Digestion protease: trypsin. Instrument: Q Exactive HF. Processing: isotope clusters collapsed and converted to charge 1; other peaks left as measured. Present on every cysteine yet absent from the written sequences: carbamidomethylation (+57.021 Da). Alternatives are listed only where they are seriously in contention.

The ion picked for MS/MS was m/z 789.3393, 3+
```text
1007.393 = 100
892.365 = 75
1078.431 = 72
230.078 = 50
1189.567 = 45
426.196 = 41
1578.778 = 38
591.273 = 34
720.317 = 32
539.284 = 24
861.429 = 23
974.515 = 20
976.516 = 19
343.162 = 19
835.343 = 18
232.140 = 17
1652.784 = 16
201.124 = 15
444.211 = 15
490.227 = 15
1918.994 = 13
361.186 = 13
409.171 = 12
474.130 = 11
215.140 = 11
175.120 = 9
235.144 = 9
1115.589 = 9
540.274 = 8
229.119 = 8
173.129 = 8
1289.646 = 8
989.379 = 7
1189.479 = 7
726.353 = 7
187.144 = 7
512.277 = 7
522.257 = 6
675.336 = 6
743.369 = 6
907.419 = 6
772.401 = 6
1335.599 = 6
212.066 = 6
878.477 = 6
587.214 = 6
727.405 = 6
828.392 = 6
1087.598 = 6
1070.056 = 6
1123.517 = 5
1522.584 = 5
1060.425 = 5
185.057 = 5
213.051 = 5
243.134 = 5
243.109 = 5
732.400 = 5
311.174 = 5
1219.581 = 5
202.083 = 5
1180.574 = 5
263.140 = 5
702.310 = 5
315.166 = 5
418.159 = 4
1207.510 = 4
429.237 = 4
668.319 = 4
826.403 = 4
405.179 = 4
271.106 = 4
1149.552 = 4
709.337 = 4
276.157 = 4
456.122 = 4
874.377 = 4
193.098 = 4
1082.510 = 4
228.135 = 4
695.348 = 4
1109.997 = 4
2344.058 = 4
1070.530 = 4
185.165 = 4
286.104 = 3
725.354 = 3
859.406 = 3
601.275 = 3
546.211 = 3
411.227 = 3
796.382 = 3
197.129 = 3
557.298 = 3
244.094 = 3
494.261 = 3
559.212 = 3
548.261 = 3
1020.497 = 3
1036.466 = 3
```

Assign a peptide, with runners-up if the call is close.
DNLTLWTSDNQADGDETEEGR, secure

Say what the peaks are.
[(175.120, "y1 +R"), (232.140, "y2 +G"), (361.186, "y3 +E"), (490.227, "y4 +E"), (591.273, "y5 +T"), (720.317, "y6 +E"), (835.343, "y7 +D"), (892.365, "y8 +G"), (1007.393, "y9 +D"), (1078.431, "y10 +A"), (1522.584, "y14"), (230.078, "b2 +DN"), (343.162, "b3 +L"), (444.211, "b4 +T"), (557.298, "b5 +L"), (743.369, "b6 +W"), (702.310, "y6-H2O"), (409.171, "y7-H2O++"), (989.379, "y9-H2O"), (1060.425, "y10-H2O"), (212.066, "b2-H2O"), (213.051, "b2-NH3"), (426.196, "b4-H2O"), (539.284, "b5-H2O"), (540.274, "b5-NH3"), (725.354, "b6-H2O"), (726.353, "b6-NH3"), (826.403, "b7-H2O"), (202.083, "a2"), (315.166, "a3"), (187.144, "int LT-CO"), (197.129, "int LT-H2O"), (215.140, "int LT"), (228.135, "int NL"), (243.109, "int NQ"), (244.094, "int ADG"), (418.159, "int TSDN")]

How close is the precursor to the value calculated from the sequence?
Calc. m/z 789.3387, error +0.8 ppm.

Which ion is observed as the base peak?
Ion: y9. m/z: 1007.393. Corresponds to the last 9 residues (DGDETEEGR), charge 1+.